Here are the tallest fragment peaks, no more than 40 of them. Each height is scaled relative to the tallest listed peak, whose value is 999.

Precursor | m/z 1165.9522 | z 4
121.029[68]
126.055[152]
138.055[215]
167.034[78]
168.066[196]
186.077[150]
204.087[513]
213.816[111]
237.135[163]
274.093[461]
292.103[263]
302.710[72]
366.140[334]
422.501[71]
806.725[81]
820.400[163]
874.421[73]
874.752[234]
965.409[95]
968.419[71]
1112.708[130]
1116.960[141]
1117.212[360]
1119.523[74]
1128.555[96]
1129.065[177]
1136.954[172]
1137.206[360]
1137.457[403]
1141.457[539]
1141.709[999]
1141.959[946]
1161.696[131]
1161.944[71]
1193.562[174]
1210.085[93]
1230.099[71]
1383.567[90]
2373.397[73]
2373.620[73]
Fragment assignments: no assignments
Putative peptide: none found

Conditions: The analysed material came from Homo sapiens. Postmortem brain regions affected in the limbic stage of Alzheimer's disease (Braak III-IV) were compared with control brains by global proteomics, acetylation stoichiometry and phosphoproteomics. The regions are total hippocampus, CA1, entorhinal cortex and perirhinal cortex. Only 7 runs are deposited here, all from Alzheimer's disease tissue, mostly phosphoproteome runs. Recorded for this sample: material: brain tissue, hippocampal formation; clinical group: Alzheimer's disease (Braak stage III-IV); extract: Fe(III)-IMAC phosphopeptide enrichment. Digestion protease: trypsin. Instrument and fragmentation method: Q Exactive HF, HCD.